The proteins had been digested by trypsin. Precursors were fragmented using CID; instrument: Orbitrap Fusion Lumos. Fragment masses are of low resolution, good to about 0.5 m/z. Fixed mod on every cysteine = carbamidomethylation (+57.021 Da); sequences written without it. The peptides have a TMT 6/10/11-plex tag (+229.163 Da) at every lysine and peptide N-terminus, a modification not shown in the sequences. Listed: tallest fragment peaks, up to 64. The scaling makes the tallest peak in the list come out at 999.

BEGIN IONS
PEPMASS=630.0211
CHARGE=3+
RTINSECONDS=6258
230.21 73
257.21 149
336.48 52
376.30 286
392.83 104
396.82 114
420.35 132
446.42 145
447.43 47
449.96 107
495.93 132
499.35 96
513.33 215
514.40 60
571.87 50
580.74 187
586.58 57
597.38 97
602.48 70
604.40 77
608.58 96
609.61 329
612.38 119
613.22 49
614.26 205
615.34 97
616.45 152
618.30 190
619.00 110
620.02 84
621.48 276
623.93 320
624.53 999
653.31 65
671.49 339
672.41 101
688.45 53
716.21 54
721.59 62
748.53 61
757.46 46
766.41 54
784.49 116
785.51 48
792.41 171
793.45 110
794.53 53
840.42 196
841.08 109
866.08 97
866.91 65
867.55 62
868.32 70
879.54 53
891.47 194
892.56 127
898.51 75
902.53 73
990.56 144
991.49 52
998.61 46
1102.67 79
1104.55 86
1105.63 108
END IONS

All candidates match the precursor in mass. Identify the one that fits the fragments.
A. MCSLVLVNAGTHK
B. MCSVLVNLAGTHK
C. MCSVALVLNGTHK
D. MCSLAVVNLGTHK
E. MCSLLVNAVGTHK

Which one? D, MCSLAVVNLGTHK.

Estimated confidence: 0.99
Fragment ions: 257.21 y2^2+; 376.30 y1; 392.83 y5^2+; 396.82 b5^2+; 446.42 b6^2+; 449.96 y6^2+; 495.93 b7^2+; 499.35 y7^2+; 513.33 y2; 514.40 y2 13C; 597.38 y3-NH3; 609.61 b9^2+; 614.26 y3; 615.34 y3 13C; 623.93 p-H2O^3+; 653.31 y4-H2O; 671.49 y4; 672.41 y4 13C; 688.45 b11^2+; 766.41 y5-H2O; 784.49 y5; 785.51 y5 13C; 792.41 b5; 793.45 b5 13C; 891.47 b6; 892.56 b6 13C; 898.51 y6; 990.56 b7; 991.49 b7 13C; 1104.55 b8